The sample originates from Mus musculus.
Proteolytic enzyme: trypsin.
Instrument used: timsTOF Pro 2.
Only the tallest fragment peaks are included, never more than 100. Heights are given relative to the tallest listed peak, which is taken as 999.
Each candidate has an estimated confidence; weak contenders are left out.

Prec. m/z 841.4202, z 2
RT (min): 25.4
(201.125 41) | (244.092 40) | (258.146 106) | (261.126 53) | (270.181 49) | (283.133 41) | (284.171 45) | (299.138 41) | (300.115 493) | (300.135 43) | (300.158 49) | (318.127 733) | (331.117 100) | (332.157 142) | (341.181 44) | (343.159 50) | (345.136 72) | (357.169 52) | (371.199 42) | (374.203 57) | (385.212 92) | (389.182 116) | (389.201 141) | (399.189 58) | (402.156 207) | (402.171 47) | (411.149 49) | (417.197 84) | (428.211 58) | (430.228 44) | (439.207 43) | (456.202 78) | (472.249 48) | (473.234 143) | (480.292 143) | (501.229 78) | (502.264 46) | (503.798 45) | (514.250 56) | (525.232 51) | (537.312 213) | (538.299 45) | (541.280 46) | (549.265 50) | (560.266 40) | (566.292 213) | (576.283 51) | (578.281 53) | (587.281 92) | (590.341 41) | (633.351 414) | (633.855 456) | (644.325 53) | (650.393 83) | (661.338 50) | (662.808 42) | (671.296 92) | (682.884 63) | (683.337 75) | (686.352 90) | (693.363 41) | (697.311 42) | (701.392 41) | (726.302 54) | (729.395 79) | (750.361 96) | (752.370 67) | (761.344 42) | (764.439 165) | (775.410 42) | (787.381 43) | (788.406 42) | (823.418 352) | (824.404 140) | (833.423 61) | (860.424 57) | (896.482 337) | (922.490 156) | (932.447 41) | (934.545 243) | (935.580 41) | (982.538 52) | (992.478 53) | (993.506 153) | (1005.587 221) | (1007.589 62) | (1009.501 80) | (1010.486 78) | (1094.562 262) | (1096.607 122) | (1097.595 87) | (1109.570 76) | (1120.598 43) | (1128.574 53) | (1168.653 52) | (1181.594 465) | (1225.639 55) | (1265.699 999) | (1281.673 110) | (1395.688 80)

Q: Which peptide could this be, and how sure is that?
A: ASQDVSTAVAWYQQK
Reliability: 99%

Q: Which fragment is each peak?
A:
y10+ 1181.59
y9+ 1094.56
y4+ 566.29
b4+ 402.16
y8+ 993.51
a5+ 473.23
y2-NH3+ 258.15
b7-H2O+ 671.30
y12+ 1395.69
b5+ 501.23
y5+ 752.37
y4-NH3+ 549.27

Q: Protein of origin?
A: Immunoglobulin kappa chain variable 6-25 (Igkv6-25, A0A140T8N7), residues 45 to 59.